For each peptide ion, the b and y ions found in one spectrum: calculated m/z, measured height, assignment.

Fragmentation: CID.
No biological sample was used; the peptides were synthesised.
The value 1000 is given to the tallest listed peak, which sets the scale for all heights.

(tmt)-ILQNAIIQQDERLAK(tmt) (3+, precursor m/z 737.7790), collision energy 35
935.041 | 1000 = y14(2+)
423.274 | 600 = y5(2+)
716.498 | 413 = y4
882.561 | 312 = b6
358.753 | 250 = y4(2+)
878.499 | 250 = y13(2+)
376.276 | 238 = y1
560.397 | 238 = y3
769.477 | 225 = b5
1366.789 | 225 = b10
814.470 | 213 = y12(2+)
343.254 | 200 = b1
447.313 | 200 = y2
698.440 | 188 = b4
665.388 | 175 = y9(2+)
995.645 | 175 = b7
826.470 | 137 = b12(2+)
918.531 | 137 = b14(2+)
456.338 | 125 = b2
584.397 | 125 = b3
721.930 | 125 = y10(2+)
757.449 | 112 = y11(2+)
845.541 | 100 = y5
608.846 | 88 = y8(2+)
1123.704 | 62 = b8
1329.769 | 50 = y9
960.568 | 38 = y6
1216.685 | 38 = y8
1495.832 | 38 = b11
480.787 | 25 = y6(2+)
544.817 | 25 = y7(2+)
1088.626 | 25 = y7
1251.762 | 12 = b9
1442.853 | 12 = y10

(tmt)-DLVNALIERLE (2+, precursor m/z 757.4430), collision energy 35
627.374 | 1000 = b9(2+)
855.514 | 720 = b6
957.536 | 540 = y8
1169.689 | 510 = y10
742.430 | 420 = b5
683.916 | 400 = b10(2+)
968.598 | 370 = b7
1056.605 | 370 = y9
345.197 | 360 = b1
1097.640 | 300 = b8
458.281 | 290 = b2
557.350 | 280 = b3
671.393 | 280 = b4
417.246 | 220 = y3
843.493 | 170 = y7
659.372 | 140 = y5
772.456 | 120 = y6
528.806 | 80 = y9(2+)
546.288 | 80 = y4
261.145 | 20 = y2

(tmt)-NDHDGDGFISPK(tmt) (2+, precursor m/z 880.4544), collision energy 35
473.328 | 1000 = y2
711.326 | 990 = b4
1049.583 | 780 = y8
459.240 | 720 = b2
560.361 | 480 = y3
1301.669 | 420 = y10
376.276 | 290 = y1
1200.548 | 270 = b9
673.445 | 160 = y4
1087.464 | 160 = b8
1287.580 | 130 = b10
1164.610 | 110 = y9
596.299 | 100 = b3
344.213 | 90 = b1
883.374 | 90 = b6
768.347 | 80 = b5
692.820 | 50 = b11(2+)
820.513 | 40 = y5
940.396 | 40 = b7
442.191 | 30 = b6(2+)
992.561 | 30 = y7
1416.696 | 30 = y11
651.338 | 20 = y10(2+)
708.852 | 20 = y11(2+)
1384.633 | 20 = b11

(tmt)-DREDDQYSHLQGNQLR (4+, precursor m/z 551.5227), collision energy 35
688.307 | 1000 = b9(2+)
587.326 | 690 = y5
715.385 | 630 = y6
430.701 | 510 = b5(2+)
539.588 | 480 = b11(3+)
459.207 | 460 = b9(3+)
373.188 | 320 = b4(2+)
619.778 | 310 = b8(2+)
620.298 | 290 = y15(3+)
639.296 | 230 = b14(3+)
496.902 | 190 = b10(3+)
530.305 | 180 = y4
729.858 | 180 = y12(2+)
745.368 | 180 = b4
414.738 | 150 = y7(2+)
828.469 | 150 = y7
576.262 | 130 = b7(2+)
672.344 | 130 = y11(2+)
596.610 | 90 = b13(3+)
676.991 | 90 = b15(3+)
483.267 | 70 = y8(2+)
494.730 | 70 = b6(2+)
526.783 | 50 = y9(2+)
608.315 | 50 = y10(2+)
860.395 | 40 = b5
175.119 | 30 = y1
251.153 | 30 = b2(2+)
345.197 | 30 = b1
358.196 | 30 = y6(2+)
405.879 | 30 = y10(3+)
416.262 | 30 = y3
525.250 | 30 = y13(3+)
288.203 | 20 = y2
315.674 | 20 = b3(2+)
558.595 | 20 = b12(3+)
630.341 | 20 = b3
1238.549 | 20 = b8
787.371 | 10 = y13(2+)
894.411 | 10 = b13(2+)
958.440 | 10 = b14(2+)

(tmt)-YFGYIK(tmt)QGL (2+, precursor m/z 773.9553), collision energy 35
679.897 | 1000 = b7(2+)
1154.677 | 1000 = y8
1007.609 | 944 = y7
708.408 | 917 = b8(2+)
615.868 | 806 = b6(2+)
393.234 | 778 = b1
674.440 | 778 = y4
540.302 | 528 = b2
760.387 | 500 = b4
873.471 | 458 = b5
787.524 | 361 = y5
597.323 | 319 = b3
950.587 | 264 = y6
394.266 | 153 = y5(2+)
1230.729 | 56 = b6
317.182 | 14 = y3
475.797 | 14 = y6(2+)
577.842 | 14 = y8(2+)

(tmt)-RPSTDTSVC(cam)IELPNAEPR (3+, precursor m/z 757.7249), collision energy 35
738.372 | 1000 = b11(2+)
683.347 | 750 = y6
794.914 | 560 = b12(2+)
1000.501 | 550 = b16(2+)
617.308 | 490 = b9(2+)
393.719 | 370 = b5(2+)
796.431 | 360 = y7
925.474 | 320 = y8
673.850 | 270 = b10(2+)
537.293 | 170 = b8(2+)
272.172 | 160 = y2
1038.558 | 150 = y9
1198.589 | 120 = y10
900.462 | 110 = b14(2+)
786.431 | 100 = b5
935.980 | 90 = b15(2+)
1073.579 | 90 = b8
487.759 | 70 = b7(2+)
472.251 | 60 = y4
743.372 | 60 = y13(2+)
1485.737 | 60 = y13
342.177 | 50 = y6(2+)
586.294 | 50 = y5
386.271 | 40 = b1
974.510 | 40 = b7
444.243 | 30 = b6(2+)
599.798 | 30 = y10(2+)
692.848 | 30 = y12(2+)
1475.736 | 30 = b11
1588.820 | 30 = b12
671.404 | 20 = b4
887.478 | 20 = b6
1049.028 | 20 = b17(2+)
1233.609 | 20 = b9
1346.694 | 20 = b10
401.214 | 10 = y3
483.324 | 10 = b2
519.783 | 10 = y9(2+)
649.332 | 10 = y11(2+)
843.440 | 10 = b13(2+)
851.409 | 10 = y15(2+)
943.452 | 10 = y17(2+)
1297.657 | 10 = y11

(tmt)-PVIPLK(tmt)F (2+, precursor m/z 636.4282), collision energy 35
733.481 | 1000 = y4
539.375 | 650 = b3
426.291 | 400 = b2
553.889 | 300 = b6(2+)
846.565 | 210 = y5
523.344 | 70 = y2
945.633 | 50 = y6
749.512 | 30 = b5

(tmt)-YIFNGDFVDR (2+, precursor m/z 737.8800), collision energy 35
939.477 | 1000 = b6
536.283 | 870 = y4
1300.641 | 420 = b9
969.442 | 250 = y8
1082.526 | 240 = y9
393.234 | 220 = b1
506.318 | 190 = b2
1086.546 | 120 = b7
653.386 | 100 = b3
767.429 | 80 = b4
822.374 | 80 = y7
1185.614 | 80 = b8
708.331 | 60 = y6
824.450 | 40 = b5
290.146 | 10 = y2
389.214 | 10 = y3
651.310 | 10 = y5

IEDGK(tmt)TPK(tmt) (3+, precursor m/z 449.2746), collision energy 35
552.345 | 1000 = y6(2+)
473.328 | 990 = y2
437.248 | 970 = b6(2+)
243.134 | 180 = b2
574.376 | 170 = y3
386.724 | 160 = b5(2+)
494.831 | 160 = y5(2+)
415.182 | 110 = b4
358.161 | 100 = b3
376.276 | 100 = y1
616.866 | 100 = y7(2+)
237.168 | 90 = y2(2+)
287.692 | 50 = y3(2+)
466.321 | 50 = y4(2+)
485.774 | 40 = b7(2+)
873.488 | 20 = b6
772.440 | 10 = b5

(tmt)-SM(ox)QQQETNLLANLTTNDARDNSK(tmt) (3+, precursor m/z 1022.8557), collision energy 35
460.262 | 1000 = y6(2+)
1245.608 | 600 = b20(2+)
577.351 | 400 = y3
977.456 | 400 = b6
995.032 | 400 = y16(2+)
824.926 | 200 = y13(2+)
1045.556 | 200 = y17(2+)
1174.106 | 200 = y19(2+)

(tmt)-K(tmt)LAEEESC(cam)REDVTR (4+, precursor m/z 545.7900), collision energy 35
602.642 | 1000 = b11(3+)
579.842 | 400 = b6(2+)
515.321 | 250 = b5(2+)
511.738 | 240 = y8(2+)
669.347 | 240 = b13(3+)
375.235 | 210 = y3
450.800 | 150 = b4(2+)
576.259 | 150 = y9(2+)
635.664 | 130 = b12(3+)
640.780 | 90 = y10(2+)
623.358 | 80 = b7(2+)
619.305 | 70 = y5
740.820 | 70 = y12(2+)
797.362 | 70 = y13(2+)
350.760 | 60 = b2(2+)
490.262 | 60 = y4
521.285 | 60 = b9(3+)
294.218 | 50 = b1(2+)
386.278 | 50 = b3(2+)
564.299 | 40 = b10(3+)
705.302 | 40 = y11(2+)
175.119 | 30 = y1
703.374 | 30 = b8(2+)
276.167 | 20 = y2
388.206 | 20 = y6(2+)
468.222 | 20 = y7(2+)
903.459 | 20 = b11(2+)
935.436 | 20 = y7
259.140 | 10 = y6(3+)
952.993 | 10 = b12(2+)

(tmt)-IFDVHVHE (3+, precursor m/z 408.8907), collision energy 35
310.661 | 1000 = y5(2+)
605.350 | 580 = b3
261.127 | 140 = y4(2+)
539.306 | 130 = b7(2+)
384.188 | 110 = y3
521.247 | 70 = y4
148.060 | 50 = y1
704.418 | 50 = b4
421.242 | 40 = b5(2+)
285.119 | 30 = y2
470.776 | 30 = b6(2+)
343.254 | 20 = b1
940.545 | 20 = b6
490.323 | 10 = b2